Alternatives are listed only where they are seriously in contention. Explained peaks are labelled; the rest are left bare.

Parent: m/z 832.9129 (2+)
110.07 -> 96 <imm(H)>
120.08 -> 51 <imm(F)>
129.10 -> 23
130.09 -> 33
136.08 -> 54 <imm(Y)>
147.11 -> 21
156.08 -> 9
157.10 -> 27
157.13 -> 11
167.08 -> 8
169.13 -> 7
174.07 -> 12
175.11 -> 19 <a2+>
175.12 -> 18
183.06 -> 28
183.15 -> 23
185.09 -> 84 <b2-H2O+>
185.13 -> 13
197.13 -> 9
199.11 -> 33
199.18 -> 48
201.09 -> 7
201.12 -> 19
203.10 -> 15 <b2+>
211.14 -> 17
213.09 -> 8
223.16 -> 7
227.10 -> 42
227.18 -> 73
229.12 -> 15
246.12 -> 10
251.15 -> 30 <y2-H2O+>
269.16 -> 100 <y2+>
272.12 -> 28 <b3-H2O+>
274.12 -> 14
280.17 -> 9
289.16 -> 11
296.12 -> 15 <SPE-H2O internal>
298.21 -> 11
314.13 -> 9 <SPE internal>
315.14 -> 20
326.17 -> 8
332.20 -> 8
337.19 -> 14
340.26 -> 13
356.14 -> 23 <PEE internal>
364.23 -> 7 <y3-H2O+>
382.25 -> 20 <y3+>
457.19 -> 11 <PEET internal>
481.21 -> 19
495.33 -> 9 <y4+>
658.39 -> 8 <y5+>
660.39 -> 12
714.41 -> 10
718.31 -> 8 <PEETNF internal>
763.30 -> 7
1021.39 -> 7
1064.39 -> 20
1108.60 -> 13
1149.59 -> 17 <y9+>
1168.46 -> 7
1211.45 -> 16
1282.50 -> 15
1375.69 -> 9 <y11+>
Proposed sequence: TTSPEETNFYLLHL
Est. probability: 0.99
Mods: none
Formula: C76H113N17O25
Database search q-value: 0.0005
Precursor neutral mass: 1663.811 Da
Termini: one end was not made by the enzyme

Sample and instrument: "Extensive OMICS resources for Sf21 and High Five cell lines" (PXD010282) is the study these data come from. The study covers Spodoptera frugiperda and Trichoplusia ni. The sample: strain: Sf21; material: cells; extract: tryptic peptides, high pH reversed-phase prefractionated; method: MaxQuant Andromeda peak list, HCD FTMS. Protease: trypsin. Fragment m/z values are singly charged equivalents where a charge could be assigned, and as recorded otherwise.